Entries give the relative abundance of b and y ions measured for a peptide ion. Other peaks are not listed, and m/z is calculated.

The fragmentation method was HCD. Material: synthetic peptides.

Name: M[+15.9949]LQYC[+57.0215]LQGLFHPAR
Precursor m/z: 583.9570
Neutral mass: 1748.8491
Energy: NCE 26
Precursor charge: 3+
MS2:
175.119   6% (y1)
240.638   6% (y4++)
261.127   29% (b2)
314.172   4% (y5++)
343.209   43% (y3)
370.714   4% (y6++)
389.185   34% (b3)
399.224   18% (y7++)
463.254   13% (y8++)
480.268   24% (y4)
519.796   21% (y9++)
552.249   7% (b4)
599.811   35% (y10++)
627.336   26% (y5)
681.343   100% (y11++)
712.279   7% (b5)
740.420   7% (y6)
745.372   70% (y12++)
797.442   37% (y7)
801.914   14% (y13++)
925.500   16% (y8)
1010.443   7% (b8)
1038.584   15% (y9)
1198.615   4% (y10)

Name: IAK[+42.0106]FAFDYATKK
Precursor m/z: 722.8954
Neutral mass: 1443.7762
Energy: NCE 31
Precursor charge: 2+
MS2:
147.113   6% (y1)
185.128   13% (b2)
275.208   10% (y2)
355.234   75% (b3)
376.255   13% (y3)
447.293   10% (y4)
502.302   6% (b4)
545.782   3% (y9++)
573.340   3% (b5)
610.356   25% (y5)
630.835   50% (y10++)
666.353   30% (y11++)
720.408   1% (b6)
725.383   16% (y6)
835.435   2% (b7)
872.451   37% (y7)
943.488   76% (y8)
1090.557   100% (y9)
1260.662   21% (y10)
1331.699   9% (y11)

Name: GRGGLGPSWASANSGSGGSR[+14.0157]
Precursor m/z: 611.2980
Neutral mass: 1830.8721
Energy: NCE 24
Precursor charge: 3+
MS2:
298.169   2% (b7++)
311.151   2% (y7++)
333.188   5% (y3)
341.685   3% (b8++)
368.173   11% (y8++)
390.210   19% (y4)
403.691   5% (y9++)
434.725   27% (b9++)
441.257   3% (b5)
447.207   17% (y10++)
470.243   62% (b10++)
477.242   26% (y5)
482.726   10% (y11++)
498.278   13% (b6)
513.759   34% (b11++)
534.263   74% (y6)
549.278   26% (b12++)
575.765   8% (y12++)
606.299   33% (b13++)
621.295   61% (y7)
649.815   43% (b14++)
667.808   3% (y14++)
678.326   9% (b15++)
682.363   28% (b8)
721.842   7% (b16++)
735.338   100% (y8)
806.375   35% (y9)
868.442   23% (b9)
893.407   66% (y10)
939.480   30% (b10)
964.444   19% (y11)
1026.512   13% (b11)
1097.549   15% (b12)

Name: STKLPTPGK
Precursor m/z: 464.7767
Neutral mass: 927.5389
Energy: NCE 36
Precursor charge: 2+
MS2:
147.113   11% (y1)
189.087   5% (b2)
204.134   15% (y2)
301.187   100% (y3)
317.182   6% (b3)
370.737   3% (y7++)
402.235   9% (y4)
421.261   1% (y8++)
430.266   21% (b4)
499.287   30% (y5)
527.319   1% (b5)
612.372   22% (y6)
628.366   2% (b6)
740.466   10% (y7)

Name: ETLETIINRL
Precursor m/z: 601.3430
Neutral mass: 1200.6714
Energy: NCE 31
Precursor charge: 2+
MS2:
132.102   5% (y1)
231.098   19% (b2)
288.203   3% (y2)
344.182   10% (b3)
402.246   30% (y3)
515.330   71% (y4)
628.414   47% (y5)
729.462   100% (y6)
858.504   74% (y7)
971.588   39% (y8)

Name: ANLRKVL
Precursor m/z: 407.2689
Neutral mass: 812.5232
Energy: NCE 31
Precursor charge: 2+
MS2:
132.102   42% (y1)
186.087   32% (b2)
231.170   9% (y2)
314.729   4% (y5++)
341.722   53% (b6++)
371.750   27% (y6++)
455.272   15% (b4)
515.366   22% (y4)
583.367   100% (b5)
628.450   49% (y5)
682.436   22% (b6)
742.493   28% (y6)

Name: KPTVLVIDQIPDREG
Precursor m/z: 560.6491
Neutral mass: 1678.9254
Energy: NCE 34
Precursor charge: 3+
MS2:
226.155   2% (b2)
287.135   21% (y5++)
327.203   1% (b3)
361.183   12% (y3)
426.271   3% (b4)
476.210   7% (y4)
539.355   10% (b5)
573.263   100% (y5)
638.424   26% (b6)
686.347   7% (y6)
751.508   10% (b7)
814.405   3% (y7)
866.535   7% (b8)
929.432   4% (y8)
994.593   15% (b9)
1107.677   1% (b10)

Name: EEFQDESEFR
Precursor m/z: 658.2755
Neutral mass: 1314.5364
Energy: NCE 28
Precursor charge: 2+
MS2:
175.119   10% (y1)
259.092   31% (b2)
322.187   20% (y2)
406.161   3% (b3)
451.230   12% (y3)
455.699   5% (y7++)
529.233   19% (y8++)
538.262   39% (y4)
667.305   36% (y5)
782.332   100% (y6)
910.390   41% (y7)
1057.458   44% (y8)

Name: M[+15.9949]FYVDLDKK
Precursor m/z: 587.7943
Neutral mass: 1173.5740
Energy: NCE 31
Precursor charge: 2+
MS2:
147.113   19% (y1)
275.208   63% (y2)
295.111   52% (b2)
390.235   14% (y3)
440.742   8% (y7++)
458.174   53% (b3)
503.319   23% (y4)
514.277   5% (y8++)
557.243   5% (b4)
618.346   45% (y5)
672.270   9% (b5)
717.414   65% (y6)
880.477   100% (y7)
1027.546   19% (y8)

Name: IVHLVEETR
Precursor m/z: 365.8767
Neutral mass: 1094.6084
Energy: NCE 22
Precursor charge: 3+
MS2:
175.119   9% (y1)
213.160   3% (b2)
232.155   2% (b4++)
267.630   2% (y4++)
276.167   35% (y2)
281.689   4% (b5++)
317.164   2% (y5++)
346.211   5% (b6++)
350.219   44% (b3)
405.209   43% (y3)
442.235   37% (y7++)
463.303   29% (b4)
491.769   100% (y8++)
534.252   67% (y4)
562.371   14% (b5)
633.320   18% (y5)
691.414   5% (b6)
746.404   29% (y6)

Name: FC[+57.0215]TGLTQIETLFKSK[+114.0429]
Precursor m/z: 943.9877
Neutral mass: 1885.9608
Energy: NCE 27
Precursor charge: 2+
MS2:
261.156   36% (y1)
308.106   57% (b2)
348.188   73% (y2)
409.154   14% (b3)
466.175   18% (b4)
476.283   78% (y3)
579.260   19% (b5)
623.351   81% (y4)
654.862   4% (y10++)
680.307   17% (b6)
736.435   27% (y5)
790.438   12% (y13++)
808.366   17% (b7)
837.483   54% (y6)
870.453   11% (y14++)
921.450   26% (b8)
966.525   98% (y7)
1050.492   10% (b9)
1079.609   62% (y8)
1151.540   6% (b10)
1207.668   44% (y9)
1264.624   8% (b11)
1308.716   100% (y10)
1411.693   6% (b12)
1421.800   14% (y11)
1478.821   26% (y12)
1579.869   30% (y13)
1626.820   7% (b14)